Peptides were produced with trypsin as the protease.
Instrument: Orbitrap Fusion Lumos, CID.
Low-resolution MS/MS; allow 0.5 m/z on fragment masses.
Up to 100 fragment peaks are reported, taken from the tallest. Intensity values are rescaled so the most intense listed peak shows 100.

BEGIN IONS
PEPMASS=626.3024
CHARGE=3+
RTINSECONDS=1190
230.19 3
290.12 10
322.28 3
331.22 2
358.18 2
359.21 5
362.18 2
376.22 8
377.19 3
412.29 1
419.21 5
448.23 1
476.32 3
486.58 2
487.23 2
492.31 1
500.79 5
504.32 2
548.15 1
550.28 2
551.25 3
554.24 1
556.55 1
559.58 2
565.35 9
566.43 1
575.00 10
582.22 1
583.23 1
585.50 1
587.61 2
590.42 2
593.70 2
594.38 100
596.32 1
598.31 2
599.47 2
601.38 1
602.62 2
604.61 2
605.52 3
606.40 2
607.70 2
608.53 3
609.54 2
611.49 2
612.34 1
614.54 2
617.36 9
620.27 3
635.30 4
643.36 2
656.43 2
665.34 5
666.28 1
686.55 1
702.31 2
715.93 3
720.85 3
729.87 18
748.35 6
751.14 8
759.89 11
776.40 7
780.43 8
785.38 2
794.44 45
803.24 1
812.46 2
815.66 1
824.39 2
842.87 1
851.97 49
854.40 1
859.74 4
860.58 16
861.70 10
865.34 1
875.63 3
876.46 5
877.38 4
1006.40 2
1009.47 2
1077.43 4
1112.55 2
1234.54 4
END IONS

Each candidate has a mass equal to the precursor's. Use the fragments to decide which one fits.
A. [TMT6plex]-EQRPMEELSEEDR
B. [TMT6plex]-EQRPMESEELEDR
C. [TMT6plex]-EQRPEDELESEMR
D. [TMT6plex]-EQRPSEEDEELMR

Answer A: [TMT6plex]-EQRPMEELSEEDR. Matching b and y ions: 20 for A, 17 for B, 10 for C and 12 for D.

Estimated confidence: almost certain, 99%
Labelled peaks:
| m/z | ion |
|---|---|
| 290.12 | y2 |
| 322.28 | b3 2+ |
| 359.21 | b1 |
| 419.21 | y3 |
| 487.23 | b2 |
| 500.79 | b6 2+ |
| 565.35 | b7 2+ |
| 617.36 | y5-H2O or y10 2+ |
| 635.30 | y5 |
| 643.36 | b3 |
| 665.34 | b9 2+ |
| 720.85 | b10-H2O 2+ |
| 729.87 | b10 2+ |
| 748.35 | y6 |
| 759.89 | y12 2+ |
| 794.44 | b11 2+ |
| 851.97 | b12 2+ |
| 1234.54 | y10 |